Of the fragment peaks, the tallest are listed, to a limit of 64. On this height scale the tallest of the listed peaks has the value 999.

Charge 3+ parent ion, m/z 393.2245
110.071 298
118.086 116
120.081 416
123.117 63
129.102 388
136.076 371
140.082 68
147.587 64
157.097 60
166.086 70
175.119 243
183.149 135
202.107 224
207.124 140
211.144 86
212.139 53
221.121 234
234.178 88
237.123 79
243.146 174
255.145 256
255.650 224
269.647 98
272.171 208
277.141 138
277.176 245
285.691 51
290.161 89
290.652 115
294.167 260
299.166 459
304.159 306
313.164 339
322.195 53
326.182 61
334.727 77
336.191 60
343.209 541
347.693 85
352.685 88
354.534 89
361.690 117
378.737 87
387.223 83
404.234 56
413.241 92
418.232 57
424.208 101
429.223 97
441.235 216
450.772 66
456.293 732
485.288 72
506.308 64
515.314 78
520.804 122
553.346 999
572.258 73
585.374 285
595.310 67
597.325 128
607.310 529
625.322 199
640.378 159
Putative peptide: HRFPSPLAPR
Certainty: 99%
Intensity explained: 65%
Cleavages seen: 9 of 9
Precursor neutral mass: 1176.652 Da
Order not fixed by the main ion series: none
Annotated peaks: 110.07 -> imm. H, 120.08 -> imm. F, 147.59 -> b2^2+, 175.12 -> y1, 183.15 -> int PL-CO, 211.14 -> int PL, 221.12 -> b3^2+, 255.15 -> y2-NH3, 269.65 -> b4^2+, 272.17 -> y2, 277.14 -> b2-NH3, 277.18 -> y5^2+, 294.17 -> b2, 304.16 -> b5-H2O^2+, 313.16 -> b5^2+, 326.18 -> y3-NH3, 343.21 -> y3, 352.69 -> b6-H2O^2+, 361.69 -> b6^2+, 387.22 -> p-H2O^3+, 413.24 -> a3, 418.23 -> b7^2+, 424.21 -> b3-NH3, 441.24 -> b3, 456.29 -> y4, 520.80 -> y9^2+, 553.35 -> y5, 597.33 -> a5, 607.31 -> b5-H2O, 625.32 -> b5, 640.38 -> y6

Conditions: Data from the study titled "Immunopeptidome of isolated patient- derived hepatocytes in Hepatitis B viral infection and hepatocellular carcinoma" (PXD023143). Origin (species): Homo sapiens. Recorded for this sample: extract: HLA-I bound peptides (immunoprecipitation). The spectra come from peptides that were not subjected to protease digestion. The mass spectrometer used was Orbitrap Fusion Lumos, with HCD as the fragmentation method.